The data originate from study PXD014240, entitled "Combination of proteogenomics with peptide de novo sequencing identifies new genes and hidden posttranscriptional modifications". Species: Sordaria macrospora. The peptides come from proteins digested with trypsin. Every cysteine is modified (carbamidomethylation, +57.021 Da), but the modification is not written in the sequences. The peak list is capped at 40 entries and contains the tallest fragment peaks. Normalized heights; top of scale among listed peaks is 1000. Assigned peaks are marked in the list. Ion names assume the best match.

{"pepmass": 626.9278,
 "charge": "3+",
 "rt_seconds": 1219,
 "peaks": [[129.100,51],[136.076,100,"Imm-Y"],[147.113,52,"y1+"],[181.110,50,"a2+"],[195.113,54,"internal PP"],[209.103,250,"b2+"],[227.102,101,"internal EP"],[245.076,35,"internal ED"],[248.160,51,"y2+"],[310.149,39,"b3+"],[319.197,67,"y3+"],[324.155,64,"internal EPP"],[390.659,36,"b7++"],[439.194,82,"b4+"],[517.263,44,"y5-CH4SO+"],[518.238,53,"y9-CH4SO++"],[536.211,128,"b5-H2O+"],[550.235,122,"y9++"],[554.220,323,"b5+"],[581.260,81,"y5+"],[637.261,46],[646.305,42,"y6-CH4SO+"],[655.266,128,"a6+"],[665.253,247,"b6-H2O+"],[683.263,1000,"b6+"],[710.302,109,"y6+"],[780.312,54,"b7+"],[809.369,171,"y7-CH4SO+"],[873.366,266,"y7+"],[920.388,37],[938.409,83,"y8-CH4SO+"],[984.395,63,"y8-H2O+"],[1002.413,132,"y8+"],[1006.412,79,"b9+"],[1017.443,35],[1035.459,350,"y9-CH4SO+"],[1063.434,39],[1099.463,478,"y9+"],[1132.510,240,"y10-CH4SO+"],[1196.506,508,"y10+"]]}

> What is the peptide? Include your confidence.
HATEDEPPEYEM(ox)DATK - 99%

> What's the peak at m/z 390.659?
The signal at m/z 390.659 is annotated b7++: the first 7 residues (HATEDEP), charge 2+.

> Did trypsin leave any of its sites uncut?
No site was missed.